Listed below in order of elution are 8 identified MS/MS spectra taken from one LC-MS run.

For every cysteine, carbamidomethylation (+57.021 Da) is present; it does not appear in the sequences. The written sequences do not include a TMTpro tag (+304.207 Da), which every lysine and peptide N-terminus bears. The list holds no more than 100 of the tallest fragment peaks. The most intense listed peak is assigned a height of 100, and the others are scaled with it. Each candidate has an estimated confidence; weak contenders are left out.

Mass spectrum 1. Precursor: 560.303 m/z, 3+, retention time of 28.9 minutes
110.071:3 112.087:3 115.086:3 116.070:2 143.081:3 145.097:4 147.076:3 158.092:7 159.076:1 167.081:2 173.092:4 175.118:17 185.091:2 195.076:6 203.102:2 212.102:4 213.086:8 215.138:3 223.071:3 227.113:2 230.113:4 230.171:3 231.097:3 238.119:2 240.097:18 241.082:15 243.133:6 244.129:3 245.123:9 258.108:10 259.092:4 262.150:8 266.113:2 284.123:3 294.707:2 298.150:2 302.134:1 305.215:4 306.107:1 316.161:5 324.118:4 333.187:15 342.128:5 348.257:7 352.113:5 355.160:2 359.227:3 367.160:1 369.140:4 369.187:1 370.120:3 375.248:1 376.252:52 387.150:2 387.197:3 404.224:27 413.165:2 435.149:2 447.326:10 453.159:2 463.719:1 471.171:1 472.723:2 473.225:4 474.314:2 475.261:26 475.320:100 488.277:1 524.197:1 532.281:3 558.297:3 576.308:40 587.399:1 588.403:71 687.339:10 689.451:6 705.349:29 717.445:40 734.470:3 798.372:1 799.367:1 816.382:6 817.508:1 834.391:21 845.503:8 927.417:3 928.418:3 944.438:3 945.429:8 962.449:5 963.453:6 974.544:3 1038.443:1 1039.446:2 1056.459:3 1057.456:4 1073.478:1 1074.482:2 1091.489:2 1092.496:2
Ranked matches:
1. AVLEQEETAAASR: confident
Neutral mass: 1677.887 Da
Peak identities:
* 175.118 = y1
* 262.150 = y2
* 333.187 = y3
* 404.224 = y4
* 475.261 = y5
* 576.308 = y6
* 705.349 = y7
* 834.391 = y8
* 962.449 = y9
* 1091.489 = y10
* 376.252 = b1
* 475.320 = b2
* 588.403 = b3
* 717.445 = b4
* 845.503 = b5
* 974.544 = b6
* 158.092 = y1-NH3
* 245.123 = y2-NH3
* 316.161 = y3-NH3
* 387.197 = y4-NH3
* 558.297 = y6-H2O
* 687.339 = y7-H2O
* 816.382 = y8-H2O
* 944.438 = y9-H2O
* 945.429 = y9-NH3
* 472.723 = y9-H2O²⁺
* 1073.478 = y10-H2O
* 348.257 = a1
* 447.326 = a2
* 689.451 = a4
* 817.508 = a5
* 115.086 = int. AA-CO
* 143.081 = int. AA
* 145.097 = int. TA-CO
* 159.076 = int. AS
* 173.092 = int. TA
* 203.102 = int. ET-CO
* 212.102 = int. AAS-H2O
* 213.086 = int. ET-H2O
* 215.138 = int. LE-CO
* 230.113 = int. AAS
* 231.097 = int. ET
* 240.097 = int. EQ-H2O
* 241.082 = int. EE-H2O
* 243.133 = int. LE
* 244.129 = int. TAA
* 258.108 = int. EQ
* 259.092 = int. EE
* 284.123 = int. ETA-H2O
* 302.134 = int. ETA
* 369.140 = int. EQE-H2O
* 387.150 = int. EQE
* 112.087 = R-NH3 immonium
* 305.215 = cleaved tag
* 963.453 = y9 isotope
* 1092.496 = y10 isotope

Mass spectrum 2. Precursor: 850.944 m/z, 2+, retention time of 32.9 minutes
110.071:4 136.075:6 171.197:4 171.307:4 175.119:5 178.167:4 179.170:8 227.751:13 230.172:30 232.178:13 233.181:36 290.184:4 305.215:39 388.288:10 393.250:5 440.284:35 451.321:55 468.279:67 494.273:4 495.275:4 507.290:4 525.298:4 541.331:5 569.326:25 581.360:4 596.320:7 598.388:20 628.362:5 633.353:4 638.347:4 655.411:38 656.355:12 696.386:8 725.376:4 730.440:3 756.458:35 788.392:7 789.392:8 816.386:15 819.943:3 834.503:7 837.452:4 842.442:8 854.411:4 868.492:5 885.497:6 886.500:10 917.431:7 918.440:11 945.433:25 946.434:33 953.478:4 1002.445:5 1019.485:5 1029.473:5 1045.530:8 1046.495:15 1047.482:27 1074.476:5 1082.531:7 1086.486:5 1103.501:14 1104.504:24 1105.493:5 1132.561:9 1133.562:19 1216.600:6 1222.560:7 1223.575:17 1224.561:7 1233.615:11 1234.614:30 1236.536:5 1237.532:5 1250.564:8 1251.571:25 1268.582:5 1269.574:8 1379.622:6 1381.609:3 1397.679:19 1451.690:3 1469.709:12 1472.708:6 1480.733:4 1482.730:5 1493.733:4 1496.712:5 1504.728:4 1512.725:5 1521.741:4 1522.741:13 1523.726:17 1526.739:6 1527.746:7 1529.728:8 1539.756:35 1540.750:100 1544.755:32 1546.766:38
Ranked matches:
1. YTSCETGFK: confident
Neutral mass: 1699.873 Da
Peak identities:
* 451.321 = y1
* 598.388 = y2
* 655.411 = y3
* 756.458 = y4
* 885.497 = y5
* 1045.530 = y6
* 1132.561 = y7
* 1233.615 = y8
* 468.279 = b1
* 569.326 = b2
* 656.355 = b3
* 816.386 = b4
* 945.433 = b5
* 1103.501 = b7
* 1250.564 = b8
* 581.360 = y2-NH3
* 638.347 = b3-H2O
* 440.284 = a1
* 541.331 = a2
* 628.362 = a3
* 788.392 = a4
* 917.431 = a5
* 842.442 = parent-NH3²⁺
* 136.075 = Y immonium
* 305.215 = cleaved tag

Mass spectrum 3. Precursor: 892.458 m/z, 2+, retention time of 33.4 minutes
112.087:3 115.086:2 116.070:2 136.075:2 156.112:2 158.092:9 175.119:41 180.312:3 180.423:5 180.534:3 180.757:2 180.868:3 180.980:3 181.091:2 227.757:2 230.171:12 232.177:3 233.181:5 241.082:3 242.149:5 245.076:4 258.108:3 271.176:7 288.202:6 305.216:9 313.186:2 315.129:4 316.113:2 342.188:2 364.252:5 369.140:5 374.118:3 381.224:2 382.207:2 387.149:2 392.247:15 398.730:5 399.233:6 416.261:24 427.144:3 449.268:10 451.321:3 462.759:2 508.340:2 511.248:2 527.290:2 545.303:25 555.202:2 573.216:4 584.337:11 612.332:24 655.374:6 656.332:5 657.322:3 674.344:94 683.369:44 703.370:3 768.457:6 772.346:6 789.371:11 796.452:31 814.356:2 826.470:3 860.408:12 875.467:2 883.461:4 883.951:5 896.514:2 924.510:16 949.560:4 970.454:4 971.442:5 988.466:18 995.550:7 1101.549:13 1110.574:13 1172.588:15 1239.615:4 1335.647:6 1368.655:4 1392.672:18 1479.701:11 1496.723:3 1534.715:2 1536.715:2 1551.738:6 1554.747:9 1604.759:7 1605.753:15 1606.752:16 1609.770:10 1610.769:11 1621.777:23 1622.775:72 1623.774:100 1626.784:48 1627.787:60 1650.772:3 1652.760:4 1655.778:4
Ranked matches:
1. SGYAIQADEEQLR: confident
Neutral mass: 1782.901 Da
Peak identities:
* 175.119 = y1
* 288.202 = y2
* 416.261 = y3
* 545.303 = y4
* 674.344 = y5
* 789.371 = y6
* 860.408 = y7
* 988.466 = y8
* 1101.549 = y9
* 1172.588 = y10
* 1335.647 = y11
* 1392.672 = y12
* 392.247 = b1
* 449.268 = b2
* 612.332 = b3
* 683.369 = b4
* 796.452 = b5
* 924.510 = b6
* 995.550 = b7
* 1110.574 = b8
* 1239.615 = b9
* 1368.655 = b10
* 1496.723 = b11
* 158.092 = y1-NH3
* 271.176 = y2-NH3
* 399.233 = y3-NH3
* 527.290 = y4-H2O
* 656.332 = y5-H2O
* 657.322 = y5-NH3
* 772.346 = y6-NH3
* 970.454 = y8-H2O
* 971.442 = y8-NH3
* 1479.701 = b11-NH3
* 364.252 = a1
* 584.337 = a3
* 655.374 = a4
* 768.457 = a5
* 896.514 = a6
* 883.461 = parent-H2O²⁺
* 883.951 = parent-NH3²⁺
* 242.149 = int. IQ
* 245.076 = int. DE
* 258.108 = int. EQ
* 313.186 = int. AIQ
* 315.129 = int. QAD
* 316.113 = int. ADE
* 369.140 = int. EEQ-H2O
* 374.118 = int. DEE
* 387.149 = int. EEQ
* 112.087 = R-NH3 immonium
* 136.075 = Y immonium
* 305.216 = cleaved tag

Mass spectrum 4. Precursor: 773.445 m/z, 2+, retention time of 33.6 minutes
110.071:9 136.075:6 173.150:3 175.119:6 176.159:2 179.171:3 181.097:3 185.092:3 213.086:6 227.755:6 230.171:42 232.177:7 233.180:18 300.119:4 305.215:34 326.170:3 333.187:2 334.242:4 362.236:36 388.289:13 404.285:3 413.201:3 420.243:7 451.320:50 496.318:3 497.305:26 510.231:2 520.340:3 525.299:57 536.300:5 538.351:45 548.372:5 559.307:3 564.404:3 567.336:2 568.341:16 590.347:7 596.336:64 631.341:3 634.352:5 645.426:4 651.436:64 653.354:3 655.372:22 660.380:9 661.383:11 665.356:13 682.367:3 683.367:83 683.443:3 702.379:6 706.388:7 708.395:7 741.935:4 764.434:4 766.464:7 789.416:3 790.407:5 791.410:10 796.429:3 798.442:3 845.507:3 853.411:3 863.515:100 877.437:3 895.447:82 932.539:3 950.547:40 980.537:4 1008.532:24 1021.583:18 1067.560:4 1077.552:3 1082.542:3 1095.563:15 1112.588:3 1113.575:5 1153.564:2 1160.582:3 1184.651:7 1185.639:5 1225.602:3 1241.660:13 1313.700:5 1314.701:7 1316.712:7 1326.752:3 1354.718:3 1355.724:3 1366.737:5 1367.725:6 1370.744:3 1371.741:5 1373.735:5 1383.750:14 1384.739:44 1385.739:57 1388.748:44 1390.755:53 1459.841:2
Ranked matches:
1. GYASPDLSK: confident
Neutral mass: 1544.875 Da
Peak identities:
* 451.320 = y1
* 538.351 = y2
* 651.436 = y3
* 766.464 = y4
* 863.515 = y5
* 950.547 = y6
* 1021.583 = y7
* 1184.651 = y8
* 362.236 = b1
* 525.299 = b2
* 596.336 = b3
* 683.367 = b4
* 895.447 = b6
* 1008.532 = b7
* 1095.563 = b8
* 520.340 = y2-H2O
* 845.507 = y5-H2O
* 932.539 = y6-H2O
* 665.356 = b4-H2O
* 877.437 = b6-H2O
* 1077.552 = b8-H2O
* 334.242 = a1
* 497.305 = a2
* 568.341 = a3
* 655.372 = a4
* 980.537 = a7
* 764.434 = parent-H2O²⁺
* 185.092 = int. SP
* 213.086 = int. PD
* 300.119 = int. SPD
* 326.170 = int. PDL
* 413.201 = int. SPDL
* 136.075 = Y immonium
* 305.215 = cleaved tag

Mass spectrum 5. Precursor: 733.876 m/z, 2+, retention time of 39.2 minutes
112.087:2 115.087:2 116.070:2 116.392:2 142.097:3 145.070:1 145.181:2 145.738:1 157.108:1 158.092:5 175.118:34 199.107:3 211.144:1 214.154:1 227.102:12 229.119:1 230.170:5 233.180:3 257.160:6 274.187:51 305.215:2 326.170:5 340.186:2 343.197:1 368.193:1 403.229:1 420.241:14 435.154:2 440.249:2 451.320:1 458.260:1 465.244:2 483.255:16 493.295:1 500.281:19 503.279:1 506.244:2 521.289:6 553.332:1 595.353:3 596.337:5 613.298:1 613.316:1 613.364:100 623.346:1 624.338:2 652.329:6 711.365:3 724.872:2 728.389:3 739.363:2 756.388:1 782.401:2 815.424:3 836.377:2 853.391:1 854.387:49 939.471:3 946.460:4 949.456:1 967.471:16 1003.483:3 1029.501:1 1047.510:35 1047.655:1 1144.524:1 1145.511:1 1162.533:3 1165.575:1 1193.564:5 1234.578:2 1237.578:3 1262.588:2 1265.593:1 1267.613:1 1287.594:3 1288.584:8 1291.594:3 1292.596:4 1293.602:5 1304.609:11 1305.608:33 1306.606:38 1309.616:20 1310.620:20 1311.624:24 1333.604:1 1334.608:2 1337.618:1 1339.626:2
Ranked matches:
1. DTMSDLPEVR: confident
Neutral mass: 1465.737 Da
Peak identities:
* 175.118 = y1
* 274.187 = y2
* 403.229 = y3
* 500.281 = y4
* 613.364 = y5
* 728.389 = y6
* 815.424 = y7
* 946.460 = y8
* 1047.510 = y9
* 420.241 = b1
* 521.289 = b2
* 652.329 = b3
* 739.363 = b4
* 854.387 = b5
* 967.471 = b6
* 1193.564 = b8
* 157.108 = y1-H2O
* 158.092 = y1-NH3
* 257.160 = y2-NH3
* 483.255 = y4-NH3
* 595.353 = y5-H2O
* 596.337 = y5-NH3
* 711.365 = y6-NH3
* 1029.501 = y9-H2O
* 503.279 = b2-H2O
* 836.377 = b5-H2O
* 949.456 = b6-H2O
* 493.295 = a2
* 624.338 = a3
* 939.471 = a6
* 1165.575 = a8
* 724.872 = parent-H2O²⁺
* 199.107 = int. PE-CO
* 211.144 = int. LP
* 227.102 = int. PE
* 229.119 = int. DL
* 326.170 = int. DLP
* 340.186 = int. LPE
* 435.154 = int. TMSD
* 112.087 = R-NH3 immonium
* 305.215 = cleaved tag

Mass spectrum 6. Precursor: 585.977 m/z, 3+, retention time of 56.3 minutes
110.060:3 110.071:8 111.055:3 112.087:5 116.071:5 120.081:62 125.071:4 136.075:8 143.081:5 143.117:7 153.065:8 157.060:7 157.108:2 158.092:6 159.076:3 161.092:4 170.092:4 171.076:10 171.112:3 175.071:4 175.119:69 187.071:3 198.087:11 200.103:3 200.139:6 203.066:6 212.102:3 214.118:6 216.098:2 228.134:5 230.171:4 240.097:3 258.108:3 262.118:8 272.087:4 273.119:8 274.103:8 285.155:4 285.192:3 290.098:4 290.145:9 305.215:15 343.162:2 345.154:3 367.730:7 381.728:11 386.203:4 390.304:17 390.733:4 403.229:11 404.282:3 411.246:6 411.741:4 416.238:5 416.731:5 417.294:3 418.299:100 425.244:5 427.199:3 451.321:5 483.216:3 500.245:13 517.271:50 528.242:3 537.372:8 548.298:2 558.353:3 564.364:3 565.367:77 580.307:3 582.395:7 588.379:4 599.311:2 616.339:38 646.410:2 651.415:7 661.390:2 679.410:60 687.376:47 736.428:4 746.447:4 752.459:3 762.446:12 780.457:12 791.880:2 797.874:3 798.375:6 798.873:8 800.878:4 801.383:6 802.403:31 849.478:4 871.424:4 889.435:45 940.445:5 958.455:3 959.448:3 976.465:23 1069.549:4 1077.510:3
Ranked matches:
1. LFNTSSDAVNLDR: confident
Neutral mass: 1754.909 Da
Peak identities:
* 175.119 = y1
* 290.145 = y2
* 403.229 = y3
* 517.271 = y4
* 616.339 = y5
* 687.376 = y6
* 802.403 = y7
* 889.435 = y8
* 976.465 = y9
* 1077.510 = y10
* 418.299 = b1
* 565.367 = b2
* 679.410 = b3
* 780.457 = b4
* 1069.549 = b7
* 157.108 = y1-H2O
* 158.092 = y1-NH3
* 273.119 = y2-NH3
* 386.203 = y3-NH3
* 500.245 = y4-NH3
* 599.311 = y5-NH3
* 871.424 = y8-H2O
* 958.455 = y9-H2O
* 959.448 = y9-NH3
* 762.446 = b4-H2O
* 849.478 = b5-H2O
* 390.304 = a1
* 537.372 = a2
* 651.415 = a3
* 752.459 = a4
* 580.307 = parent-NH3³⁺
* 143.117 = int. AV-CO
* 157.060 = int. SS-H2O
* 159.076 = int. DA-CO
* 171.112 = int. AV
* 175.071 = int. SS
* 187.071 = int. DA
* 198.087 = int. NT-H2O
* 200.139 = int. NL-CO
* 203.066 = int. SD
* 214.118 = int. VN
* 216.098 = int. NT
* 228.134 = int. NL
* 262.118 = int. FN
* 272.087 = int. SSD-H2O
* 274.103 = int. SDA
* 285.155 = int. AVN
* 290.098 = int. SSD
* 343.162 = int. NLD
* 112.087 = R-NH3 immonium
* 120.081 = F immonium
* 305.215 = cleaved tag

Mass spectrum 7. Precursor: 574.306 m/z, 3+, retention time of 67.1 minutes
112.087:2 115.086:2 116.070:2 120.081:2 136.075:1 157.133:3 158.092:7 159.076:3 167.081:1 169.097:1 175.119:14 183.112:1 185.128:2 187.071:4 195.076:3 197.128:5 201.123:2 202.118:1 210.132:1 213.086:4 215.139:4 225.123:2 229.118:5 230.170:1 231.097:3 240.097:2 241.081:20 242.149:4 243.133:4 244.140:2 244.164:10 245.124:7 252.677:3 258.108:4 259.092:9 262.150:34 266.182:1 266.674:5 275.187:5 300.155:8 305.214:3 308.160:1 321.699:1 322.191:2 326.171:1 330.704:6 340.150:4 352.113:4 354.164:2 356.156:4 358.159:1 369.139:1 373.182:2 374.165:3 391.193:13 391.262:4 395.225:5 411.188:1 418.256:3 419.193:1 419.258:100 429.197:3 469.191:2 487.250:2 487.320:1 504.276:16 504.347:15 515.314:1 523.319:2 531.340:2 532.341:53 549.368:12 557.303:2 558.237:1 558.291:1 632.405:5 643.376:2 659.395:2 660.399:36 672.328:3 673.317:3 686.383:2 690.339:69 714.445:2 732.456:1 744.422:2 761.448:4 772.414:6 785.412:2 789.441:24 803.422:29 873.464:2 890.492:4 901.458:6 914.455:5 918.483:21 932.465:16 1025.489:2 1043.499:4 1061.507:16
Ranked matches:
1. NLQEEIDALESR: confident
Neutral mass: 1719.896 Da
Peak identities:
* 175.119 = y1
* 262.150 = y2
* 391.193 = y3
* 504.276 = y4
* 690.339 = y6
* 803.422 = y7
* 932.465 = y8
* 1061.507 = y9
* 419.258 = b1
* 532.341 = b2
* 660.399 = b3
* 789.441 = b4
* 918.483 = b5
* 158.092 = y1-NH3
* 244.140 = y2-H2O
* 245.124 = y2-NH3
* 373.182 = y3-H2O
* 374.165 = y3-NH3
* 487.250 = y4-NH3
* 557.303 = y5-H2O
* 558.291 = y5-NH3
* 672.328 = y6-H2O
* 673.317 = y6-NH3
* 785.412 = y7-H2O
* 914.455 = y8-H2O
* 1043.499 = y9-H2O
* 515.314 = b2-NH3
* 643.376 = b3-NH3
* 772.414 = b4-NH3
* 901.458 = b5-NH3
* 391.262 = a1
* 504.347 = a2
* 632.405 = a3
* 761.448 = a4
* 890.492 = a5
* 157.133 = int. AL-CO
* 159.076 = int. DA-CO
* 185.128 = int. AL
* 187.071 = int. DA
* 201.123 = int. ID-CO
* 215.139 = int. EI-CO
* 225.123 = int. EI-H2O
* 229.118 = int. ID
* 231.097 = int. EE-CO
* 240.097 = int. QE-H2O
* 241.081 = int. EE-H2O
* 242.149 = int. LQ
* 243.133 = int. EI
* 258.108 = int. QE
* 259.092 = int. EE
* 300.155 = int. IDA
* 340.150 = int. EID-H2O
* 358.159 = int. EID
* 429.197 = int. EIDA
* 112.087 = R-NH3 immonium
* 305.214 = cleaved tag

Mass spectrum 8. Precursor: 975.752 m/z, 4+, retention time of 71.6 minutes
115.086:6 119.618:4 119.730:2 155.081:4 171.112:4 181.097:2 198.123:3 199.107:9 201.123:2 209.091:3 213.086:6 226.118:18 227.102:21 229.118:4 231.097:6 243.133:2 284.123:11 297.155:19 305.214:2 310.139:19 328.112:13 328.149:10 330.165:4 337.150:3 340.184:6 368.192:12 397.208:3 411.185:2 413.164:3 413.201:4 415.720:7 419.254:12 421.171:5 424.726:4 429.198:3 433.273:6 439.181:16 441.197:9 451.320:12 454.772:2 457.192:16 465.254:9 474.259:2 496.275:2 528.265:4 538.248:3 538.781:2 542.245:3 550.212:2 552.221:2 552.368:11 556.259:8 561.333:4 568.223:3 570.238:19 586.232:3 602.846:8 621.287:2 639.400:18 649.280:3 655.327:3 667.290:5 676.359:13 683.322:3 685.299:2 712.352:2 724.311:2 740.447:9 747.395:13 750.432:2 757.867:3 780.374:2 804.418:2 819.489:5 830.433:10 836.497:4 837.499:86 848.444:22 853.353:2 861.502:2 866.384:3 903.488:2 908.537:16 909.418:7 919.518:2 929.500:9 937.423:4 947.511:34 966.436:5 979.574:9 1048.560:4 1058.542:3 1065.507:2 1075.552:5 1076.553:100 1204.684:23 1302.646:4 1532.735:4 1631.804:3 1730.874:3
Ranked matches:
1. QQDATVEPETEVVGPELPDDLEPQAAPTSTK: confident
Neutral mass: 3898.979 Da
Peak identities:
* 451.320 = y1
* 552.368 = y2
* 639.400 = y3
* 740.447 = y4
* 837.499 = y5
* 419.254 = y5²⁺
* 908.537 = y6
* 454.772 = y6²⁺
* 979.574 = y7
* 1204.684 = y9
* 602.846 = y9²⁺
* 433.273 = b1
* 561.333 = b2
* 676.359 = b3
* 747.395 = b4
* 848.444 = b5
* 947.511 = b6
* 1076.553 = b7
* 1302.646 = b9
* 1532.735 = b11
* 1631.804 = b12
* 1730.874 = b13
* 819.489 = y5-H2O
* 830.433 = b5-H2O
* 929.500 = b6-H2O
* 1058.542 = b7-H2O
* 919.518 = a6
* 1048.560 = a7
* 155.081 = int. GP
* 171.112 = int. PT-CO
* 181.097 = int. PT-H2O
* 198.123 = int. PQ-CO
* 199.107 = int. PT
* 201.123 = int. TV
* 209.091 = int. EP-H2O
* 213.086 = int. PD
* 226.118 = int. PQ
* 227.102 = int. EP
* 229.118 = int. VE
* 231.097 = int. ET
* 243.133 = int. EL
* 284.123 = int. GPE
* 297.155 = int. PQA
* 310.139 = int. PET-H2O
* 328.112 = int. PDD
* 328.149 = int. PET
* 330.165 = int. TVE
* 340.184 = int. PEL
* 368.192 = int. PQAA
* 397.208 = int. GPEL
* 441.197 = int. LPDD
* 457.192 = int. EPET
* 556.259 = int. PETEV
* 570.238 = int. PDDLE
* 655.327 = int. PETEVV
* 667.290 = int. PELPDD
* 305.214 = cleaved tag

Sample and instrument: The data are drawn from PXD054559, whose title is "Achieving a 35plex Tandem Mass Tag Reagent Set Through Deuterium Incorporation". Taxonomy: Homo sapiens. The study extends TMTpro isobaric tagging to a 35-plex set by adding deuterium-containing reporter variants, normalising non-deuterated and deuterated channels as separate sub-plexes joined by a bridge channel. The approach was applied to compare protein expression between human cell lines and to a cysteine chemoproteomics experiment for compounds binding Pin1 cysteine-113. The sample: material: cells. Digestion protease: trypsin. The data were collected using HCD fragmentation.